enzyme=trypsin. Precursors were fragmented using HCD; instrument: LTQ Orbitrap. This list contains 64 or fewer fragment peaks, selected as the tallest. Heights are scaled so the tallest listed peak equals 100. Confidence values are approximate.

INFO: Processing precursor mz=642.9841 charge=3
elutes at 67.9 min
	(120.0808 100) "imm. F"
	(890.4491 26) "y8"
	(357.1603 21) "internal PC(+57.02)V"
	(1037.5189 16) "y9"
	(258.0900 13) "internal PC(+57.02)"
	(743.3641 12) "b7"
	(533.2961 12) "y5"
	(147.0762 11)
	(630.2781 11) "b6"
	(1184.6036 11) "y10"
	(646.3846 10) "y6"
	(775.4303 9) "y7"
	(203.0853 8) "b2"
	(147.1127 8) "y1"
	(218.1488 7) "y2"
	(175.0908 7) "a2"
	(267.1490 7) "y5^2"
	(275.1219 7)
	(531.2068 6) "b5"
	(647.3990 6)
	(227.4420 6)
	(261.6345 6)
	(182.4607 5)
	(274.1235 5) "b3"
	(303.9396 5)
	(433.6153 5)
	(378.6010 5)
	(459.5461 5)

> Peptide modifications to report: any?
Yes. To be listed: carbamidomethylation on C5.

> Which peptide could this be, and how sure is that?
MAAPC(+57.02)VLFFDELDSIAK
Assignment confidence: confident, 99%

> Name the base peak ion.
m/z 120.0808 is identified as imm. F, representing the immonium ion of phenylalanine.

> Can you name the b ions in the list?
b2, b3, b5, b6 and b7.

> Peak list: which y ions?
y1, y2, y5, y6, y7, y8, y9 and y10.